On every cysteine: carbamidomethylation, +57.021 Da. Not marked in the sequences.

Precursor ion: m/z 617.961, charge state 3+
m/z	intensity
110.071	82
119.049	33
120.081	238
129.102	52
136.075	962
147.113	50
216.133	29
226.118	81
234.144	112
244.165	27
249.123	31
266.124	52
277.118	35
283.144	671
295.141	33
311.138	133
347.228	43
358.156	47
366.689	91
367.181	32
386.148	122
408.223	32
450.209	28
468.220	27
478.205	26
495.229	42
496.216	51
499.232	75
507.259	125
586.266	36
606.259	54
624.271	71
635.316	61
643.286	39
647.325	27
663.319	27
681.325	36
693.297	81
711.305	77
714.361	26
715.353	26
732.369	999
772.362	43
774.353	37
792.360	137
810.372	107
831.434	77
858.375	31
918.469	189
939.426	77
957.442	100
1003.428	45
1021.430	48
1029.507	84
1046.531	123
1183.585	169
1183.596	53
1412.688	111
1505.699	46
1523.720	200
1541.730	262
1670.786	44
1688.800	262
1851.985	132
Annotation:
- 732.369: y6
- 136.075: imm Y
- 283.144: a2
- 1541.730: y13
- 1688.800: y14
- 120.081: imm F
- 1523.720: y13-H2O
- 918.469: y8
- 1183.585: y10
- 311.138: b2
- 507.259: y4
- 1046.531: y9
- 386.148: internal PQC
- 234.144: y2
- 1412.688: y12
- 366.689: y6^2+
- 1029.507: y9-NH3
- 110.071: imm H
- 226.118: internal PQ
- 831.434: y7
- 499.232: internal PQCL
- 635.316: y5
- 129.102: y1-H2O
- 266.124: internal QH
- 496.216: internal ETQH
- 147.113: y1
- 1021.430: b8
- 1003.428: b8-H2O
- 1670.786: y14-H2O
- 347.228: y3
- 495.229: internal TQHQ
- 586.266: internal PQCLS
- 277.118: internal FE
- 249.123: internal FE-CO
- 216.133: y2-H2O
- 647.325: y11-H2O^2+
- 714.361: y6-H2O
Candidates: {"YFETQHQSVPQCLSK": "high, 99%"}
Calculated mass: 1850.8621 Da
Bonds covered: 13 of 14
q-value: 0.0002
Precursor neutral mass: 1850.861 Da
Order not shown by the fragments: T4-Q5

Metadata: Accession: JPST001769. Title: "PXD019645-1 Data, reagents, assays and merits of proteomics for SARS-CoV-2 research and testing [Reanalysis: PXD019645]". Proteins were subjected to digestion with trypsin. The measurements were made on Orbitrap Fusion Lumos.